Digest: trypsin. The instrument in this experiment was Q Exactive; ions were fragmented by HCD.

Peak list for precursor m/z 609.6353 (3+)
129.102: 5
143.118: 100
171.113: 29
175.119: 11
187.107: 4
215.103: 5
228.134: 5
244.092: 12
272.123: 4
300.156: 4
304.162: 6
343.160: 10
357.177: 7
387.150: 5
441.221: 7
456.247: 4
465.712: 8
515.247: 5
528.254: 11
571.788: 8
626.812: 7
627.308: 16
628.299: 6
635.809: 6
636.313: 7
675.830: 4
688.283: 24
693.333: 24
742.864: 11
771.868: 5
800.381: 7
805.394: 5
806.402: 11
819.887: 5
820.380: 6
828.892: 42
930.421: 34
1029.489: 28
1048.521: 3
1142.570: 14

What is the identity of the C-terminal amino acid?
The residue is arginine (R).

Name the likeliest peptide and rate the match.
GLGDVDQLVK(gg)C(cam)SHER [fairly high]

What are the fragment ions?
a2 143.118
b2 171.113
y1 175.119
DV-CO internal 187.107
DV internal 215.103
b3 228.134
DQ internal 244.092
GDV internal 272.123
y2 304.162
b4 343.160
DQL internal 357.177
GDVD internal 387.150
y3 441.221
VDQL internal 456.247
y6++ 465.712
y7++ 515.247
y4 528.254
y8++ 571.788
y9-H2O++ 626.812
y9-NH3++ 627.308
y5 688.283
y10++ 693.333
y11++ 742.864
y12++ 800.381
y13-H2O++ 819.887
y13-NH3++ 820.380
y13++ 828.892
y6 930.421
y7 1029.489
y8 1142.570